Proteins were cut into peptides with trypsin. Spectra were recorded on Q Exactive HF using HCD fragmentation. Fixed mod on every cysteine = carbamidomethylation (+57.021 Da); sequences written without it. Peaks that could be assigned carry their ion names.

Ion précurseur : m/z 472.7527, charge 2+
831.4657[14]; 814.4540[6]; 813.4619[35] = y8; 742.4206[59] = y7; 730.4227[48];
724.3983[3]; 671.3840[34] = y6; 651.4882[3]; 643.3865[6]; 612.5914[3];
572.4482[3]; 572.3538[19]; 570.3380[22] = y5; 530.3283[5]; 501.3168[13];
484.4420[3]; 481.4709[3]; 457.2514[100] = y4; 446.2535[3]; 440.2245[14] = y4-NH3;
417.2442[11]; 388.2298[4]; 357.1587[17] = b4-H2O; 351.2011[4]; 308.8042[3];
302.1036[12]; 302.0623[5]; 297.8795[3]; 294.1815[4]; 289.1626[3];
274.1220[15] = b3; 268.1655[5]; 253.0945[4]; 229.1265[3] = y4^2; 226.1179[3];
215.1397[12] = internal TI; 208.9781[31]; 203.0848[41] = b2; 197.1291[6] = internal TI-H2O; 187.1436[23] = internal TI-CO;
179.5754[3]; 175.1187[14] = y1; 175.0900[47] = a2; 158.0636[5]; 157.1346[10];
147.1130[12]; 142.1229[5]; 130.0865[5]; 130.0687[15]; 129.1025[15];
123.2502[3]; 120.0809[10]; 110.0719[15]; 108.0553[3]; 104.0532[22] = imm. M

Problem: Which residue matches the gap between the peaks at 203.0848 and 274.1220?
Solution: A gap of 71.0372 fits alanine (A), residue mass 71.0371.

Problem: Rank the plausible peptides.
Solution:
#1 MAATIPNAR - very strong, 99%

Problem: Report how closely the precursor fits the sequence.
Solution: The expected m/z is 472.7527, making the error -0.1 ppm.

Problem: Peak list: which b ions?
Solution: b2 and b3.

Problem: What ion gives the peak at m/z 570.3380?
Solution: The peak at m/z 570.3380 is the ion y5, which here means the last 5 residues (IPNAR), charge 1+.

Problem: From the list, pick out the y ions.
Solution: y1, y4, y5, y6, y7 and y8.